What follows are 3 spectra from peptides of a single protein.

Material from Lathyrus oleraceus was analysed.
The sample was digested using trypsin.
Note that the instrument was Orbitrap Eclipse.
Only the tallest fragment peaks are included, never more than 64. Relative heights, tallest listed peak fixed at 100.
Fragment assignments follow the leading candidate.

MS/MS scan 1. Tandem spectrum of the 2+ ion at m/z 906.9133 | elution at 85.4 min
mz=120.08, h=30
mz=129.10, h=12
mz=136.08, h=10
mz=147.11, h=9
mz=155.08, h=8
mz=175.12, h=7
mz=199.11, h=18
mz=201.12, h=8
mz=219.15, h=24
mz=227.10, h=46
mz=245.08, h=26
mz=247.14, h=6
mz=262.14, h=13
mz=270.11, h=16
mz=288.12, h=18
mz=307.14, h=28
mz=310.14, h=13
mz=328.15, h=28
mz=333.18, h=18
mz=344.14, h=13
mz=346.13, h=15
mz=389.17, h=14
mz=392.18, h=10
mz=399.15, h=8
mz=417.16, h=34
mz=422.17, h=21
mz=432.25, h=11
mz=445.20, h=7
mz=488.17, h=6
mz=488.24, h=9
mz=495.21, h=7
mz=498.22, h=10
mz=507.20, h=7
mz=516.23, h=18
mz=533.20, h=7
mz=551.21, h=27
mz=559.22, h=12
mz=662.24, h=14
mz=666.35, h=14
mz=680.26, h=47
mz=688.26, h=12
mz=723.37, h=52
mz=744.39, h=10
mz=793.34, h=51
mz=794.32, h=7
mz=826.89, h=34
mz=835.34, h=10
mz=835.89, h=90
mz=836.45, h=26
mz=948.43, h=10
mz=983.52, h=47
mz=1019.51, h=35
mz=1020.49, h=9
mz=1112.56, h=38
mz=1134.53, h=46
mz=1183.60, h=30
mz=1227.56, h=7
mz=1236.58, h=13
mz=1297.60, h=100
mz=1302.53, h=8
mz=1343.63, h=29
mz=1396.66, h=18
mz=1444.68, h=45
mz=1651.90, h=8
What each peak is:
147.11  y1 +K
307.14  y2 +C[Carbamidomethyl]
422.17  y3 +D
551.21  y4 +E
680.26  y5 +E
793.34  y6 +I
1019.51  y8 +LL
1134.53  y9 +D
1297.60  y10 +Y
1396.66  y11 +V
288.12  b3 +ATD
417.16  b4 +E
516.23  b5 +V
794.32  b7 +YD
1020.49  b9 +LL
129.10  y1-H2O
533.20  y4-H2O
662.24  y5-H2O
445.20  y7-NH3 2+
155.08  b2-H2O
270.11  b3-H2O
399.15  b4-H2O
498.22  b5-H2O
389.17  a4
344.14  int. DEV
346.13  int. TDE
392.18  int. EVY
136.08  imm(Y)
Top candidate: ATDEVYDLLIEEDC[Carbamidomethyl]K (prob. 0.99)

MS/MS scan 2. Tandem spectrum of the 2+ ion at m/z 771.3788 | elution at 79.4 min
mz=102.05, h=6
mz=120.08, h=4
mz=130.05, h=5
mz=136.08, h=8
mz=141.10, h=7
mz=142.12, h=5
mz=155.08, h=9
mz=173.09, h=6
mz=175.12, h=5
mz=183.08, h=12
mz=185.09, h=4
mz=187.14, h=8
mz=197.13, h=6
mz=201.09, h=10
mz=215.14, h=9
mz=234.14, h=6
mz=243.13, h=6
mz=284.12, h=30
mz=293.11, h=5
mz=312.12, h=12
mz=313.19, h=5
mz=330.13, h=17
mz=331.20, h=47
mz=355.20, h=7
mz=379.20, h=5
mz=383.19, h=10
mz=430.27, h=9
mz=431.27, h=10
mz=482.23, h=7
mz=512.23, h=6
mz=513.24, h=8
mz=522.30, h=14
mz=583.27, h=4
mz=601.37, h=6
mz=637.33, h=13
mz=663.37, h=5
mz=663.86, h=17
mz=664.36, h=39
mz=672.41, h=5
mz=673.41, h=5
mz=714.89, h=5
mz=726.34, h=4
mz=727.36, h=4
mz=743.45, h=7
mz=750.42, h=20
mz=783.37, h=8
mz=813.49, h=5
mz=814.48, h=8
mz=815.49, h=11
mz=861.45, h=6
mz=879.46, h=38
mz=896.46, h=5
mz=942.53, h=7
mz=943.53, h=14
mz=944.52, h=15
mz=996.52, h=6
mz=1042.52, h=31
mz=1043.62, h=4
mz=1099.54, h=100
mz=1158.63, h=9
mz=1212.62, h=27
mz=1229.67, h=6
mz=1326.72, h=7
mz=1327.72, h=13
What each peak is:
175.12  y1 +R
522.30  y4 +YIA
637.33  y5 +D
750.42  y6 +I
879.46  y7 +E
1042.52  y8 +Y
1099.54  y9 +G
1212.62  y10 +L
201.09  b2 +EA
330.13  b3 +E
861.45  y7-H2O
513.24  y8-NH3 2+
183.08  b2-H2O
312.12  b3-H2O
482.23  b5-H2O
102.05  a1
173.09  a2
243.13  int. EL
293.11  int. YE
136.08  imm(Y)
Top candidate: EAELGYEIDYIAR (prob. 0.99)
Probable second peptide in the scan: ITPADVEAAAGIVPSK/2 at m/z 769.93, with b2 215.14, y2 234.14, y3 331.20, y4 430.27, y9 813.49, y10 942.53

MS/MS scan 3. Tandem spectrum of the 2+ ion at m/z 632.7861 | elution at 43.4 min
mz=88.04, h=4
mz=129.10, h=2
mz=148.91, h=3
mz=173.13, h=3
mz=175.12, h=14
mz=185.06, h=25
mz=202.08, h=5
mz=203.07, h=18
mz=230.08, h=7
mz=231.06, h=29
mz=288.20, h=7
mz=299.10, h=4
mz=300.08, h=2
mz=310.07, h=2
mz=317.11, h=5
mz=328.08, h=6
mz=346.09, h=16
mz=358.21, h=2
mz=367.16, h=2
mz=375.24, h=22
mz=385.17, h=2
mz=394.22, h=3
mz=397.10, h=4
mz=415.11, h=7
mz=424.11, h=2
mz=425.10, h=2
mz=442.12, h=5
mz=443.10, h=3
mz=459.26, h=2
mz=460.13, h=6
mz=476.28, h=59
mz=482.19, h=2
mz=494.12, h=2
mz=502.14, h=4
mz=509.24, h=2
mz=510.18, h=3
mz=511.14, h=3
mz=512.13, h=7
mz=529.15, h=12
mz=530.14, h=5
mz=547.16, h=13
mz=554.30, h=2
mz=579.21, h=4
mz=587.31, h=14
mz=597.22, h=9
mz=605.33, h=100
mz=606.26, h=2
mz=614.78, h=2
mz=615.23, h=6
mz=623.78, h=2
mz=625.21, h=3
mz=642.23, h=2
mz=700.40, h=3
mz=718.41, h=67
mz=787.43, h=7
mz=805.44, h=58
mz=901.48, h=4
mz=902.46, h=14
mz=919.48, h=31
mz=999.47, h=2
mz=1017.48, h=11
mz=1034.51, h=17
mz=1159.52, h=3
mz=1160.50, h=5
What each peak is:
175.12  y1 +R
288.20  y2 +L
375.24  y3 +S
476.28  y4 +T
605.33  y5 +E
718.41  y6 +L
805.44  y7 +S
919.48  y8 +N
1034.51  y9 +D
231.06  b2 +DD
346.09  b3 +D
460.13  b4 +N
547.16  b5 +S
358.21  y3-NH3
459.26  y4-NH3
587.31  y5-H2O
700.40  y6-H2O
787.43  y7-H2O
394.22  y7-H2O 2+
901.48  y8-H2O
902.46  y8-NH3
1017.48  y9-NH3
509.24  y9-NH3 2+
328.08  b3-H2O
442.12  b4-H2O
443.10  b4-NH3
529.15  b5-H2O
530.14  b5-NH3
642.23  b6-H2O
88.04  a1
203.07  a2
623.78  parent-H2O 2+
202.08  int. NS
230.08  int. DN
299.10  int. DNS-H2O
317.11  int. DNS
Top candidate: DDDNSLETSLR (prob. 0.99)

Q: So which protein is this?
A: SAP domain-containing protein (KIW84_063823, A0A9D4WAX2, Pisum sativum).

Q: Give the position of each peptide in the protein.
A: DDDNSLETSLR (47-57), ATDEVYDLLIEEDCK (194-208), EAELGYEIDYIAR (409-421).

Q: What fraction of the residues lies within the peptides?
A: The protein has 885 residues and they cover 39 of them (4%).